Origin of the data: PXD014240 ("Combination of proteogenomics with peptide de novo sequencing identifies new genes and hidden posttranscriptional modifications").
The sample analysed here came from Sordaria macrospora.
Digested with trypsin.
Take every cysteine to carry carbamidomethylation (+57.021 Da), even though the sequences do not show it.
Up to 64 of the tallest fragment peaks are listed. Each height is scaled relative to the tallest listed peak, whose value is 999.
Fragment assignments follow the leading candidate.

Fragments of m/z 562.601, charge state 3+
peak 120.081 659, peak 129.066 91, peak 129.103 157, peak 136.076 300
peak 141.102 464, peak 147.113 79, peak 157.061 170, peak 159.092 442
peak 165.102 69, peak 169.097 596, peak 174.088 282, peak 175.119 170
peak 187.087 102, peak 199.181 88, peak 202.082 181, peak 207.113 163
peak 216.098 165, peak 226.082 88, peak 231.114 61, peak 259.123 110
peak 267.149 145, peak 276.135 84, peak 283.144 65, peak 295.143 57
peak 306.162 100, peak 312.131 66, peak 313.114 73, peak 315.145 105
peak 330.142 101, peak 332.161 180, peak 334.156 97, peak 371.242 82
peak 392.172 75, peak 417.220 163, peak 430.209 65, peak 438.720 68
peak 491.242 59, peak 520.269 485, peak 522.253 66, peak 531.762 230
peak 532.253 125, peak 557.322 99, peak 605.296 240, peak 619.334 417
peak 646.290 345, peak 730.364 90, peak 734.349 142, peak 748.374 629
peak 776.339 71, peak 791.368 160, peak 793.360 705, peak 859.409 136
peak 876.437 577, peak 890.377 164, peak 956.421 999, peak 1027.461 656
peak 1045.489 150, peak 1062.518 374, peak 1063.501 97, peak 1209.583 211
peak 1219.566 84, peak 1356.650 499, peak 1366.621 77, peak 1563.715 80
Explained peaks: 147.113 (y1+), 520.269 (y4+), 619.334 (y5+), 748.374 (y6+), 876.437 (y7+), 438.720 (y7++), 1062.518 (y8+), 531.762 (y8++), 1209.583 (y9+), 605.296 (y9++), 1356.650 (y10+), 202.082 (b2+), 330.142 (b3+), 129.103 (y1-H2O+), 730.364 (y6-H2O+), 859.409 (y7-NH3+), 430.209 (y7-NH3++), 1045.489 (y8-NH3+), 734.349 (y11-NH3++), 312.131 (b3-H2O+), 313.114 (b3-NH3+), 174.088 (a2+), 216.098 (internal SQ), 267.149 (internal FF-CO), 276.135 (internal QF), 295.143 (internal FF), 306.162 (internal FW-CO), 315.145 (internal WQ), 334.156 (internal FW), 120.081 (imm. F), 159.092 (imm. W)
Proposed peptide: NSQFFWQEVGCRK [secure]
Mods: only the fixed ones
Formula: C75H108N22O21S
Monoisotopic mass: 1684.7780 Da
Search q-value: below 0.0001
Protein: Glucan 1,3-beta-glucosidase (SMACR_08936, A0A8S8ZNZ9)
Residues: 264-276